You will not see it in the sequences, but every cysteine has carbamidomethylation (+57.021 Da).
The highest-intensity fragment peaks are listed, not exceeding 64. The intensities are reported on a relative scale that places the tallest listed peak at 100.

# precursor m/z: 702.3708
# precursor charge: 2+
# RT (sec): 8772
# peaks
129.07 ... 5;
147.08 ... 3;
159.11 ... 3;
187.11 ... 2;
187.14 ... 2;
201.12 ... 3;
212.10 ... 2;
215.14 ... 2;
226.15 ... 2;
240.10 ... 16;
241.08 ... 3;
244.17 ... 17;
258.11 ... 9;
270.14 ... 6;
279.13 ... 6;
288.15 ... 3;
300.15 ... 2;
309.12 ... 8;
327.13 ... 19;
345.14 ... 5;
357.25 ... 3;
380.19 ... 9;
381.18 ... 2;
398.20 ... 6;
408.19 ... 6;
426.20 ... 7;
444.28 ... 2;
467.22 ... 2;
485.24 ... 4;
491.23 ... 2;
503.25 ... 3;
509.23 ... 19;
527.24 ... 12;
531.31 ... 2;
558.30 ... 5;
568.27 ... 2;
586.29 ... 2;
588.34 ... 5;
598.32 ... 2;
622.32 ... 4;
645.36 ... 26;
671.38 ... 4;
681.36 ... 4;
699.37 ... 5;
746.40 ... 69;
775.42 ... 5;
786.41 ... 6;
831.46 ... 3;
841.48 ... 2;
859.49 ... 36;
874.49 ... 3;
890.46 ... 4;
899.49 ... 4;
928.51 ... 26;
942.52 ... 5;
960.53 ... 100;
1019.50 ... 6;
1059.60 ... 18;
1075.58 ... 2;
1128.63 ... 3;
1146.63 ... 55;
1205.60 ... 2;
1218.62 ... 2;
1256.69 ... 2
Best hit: EQSVTITGGSSLPK
Assignment confidence: 99%
Close rivals: none
PTMs: none
Chemical formula: C59H102N16O23
Precursor mass error: -2.4 ppm
Share of listed intensity explained: 72%
Backbone bonds with an ion: 11 of 13
Order taken from the database: E1-Q2, P13-K14
Labelled peaks: y2 (244.17), y3 (357.25), y4 (444.28), y5 (531.31), y6 (588.34), y7 (645.36), y8 (746.40), y9 (859.49), y10 (960.53), y11 (1059.60), y12 (1146.63), b2 (258.11), b3 (345.14), y2-H2O (226.15), y9-H2O (841.48), y10-H2O (942.52), y12-H2O (1128.63), y13-H2O (1256.69), b2-H2O (240.10), b2-NH3 (241.08), b3-H2O (327.13), b4-H2O (426.20), b5-H2O (527.24), int(SV-CO) (159.11), int(SV) (187.11), int(TI-CO) (187.14), int(VT) (201.12), int(TI) (215.14), int(SVT-H2O) (270.14), int(SVT) (288.15)

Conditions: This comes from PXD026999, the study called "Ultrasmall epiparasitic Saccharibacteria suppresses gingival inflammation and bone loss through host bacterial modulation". The material is from Schaalia odontolytica. Sample details: material: cell wall; medium: brain heart infusion (BHI) broth; time: 24 h growth; extract: mutanolysin-released cell wall proteins. Digest: trypsin. Spectra from Orbitrap Fusion.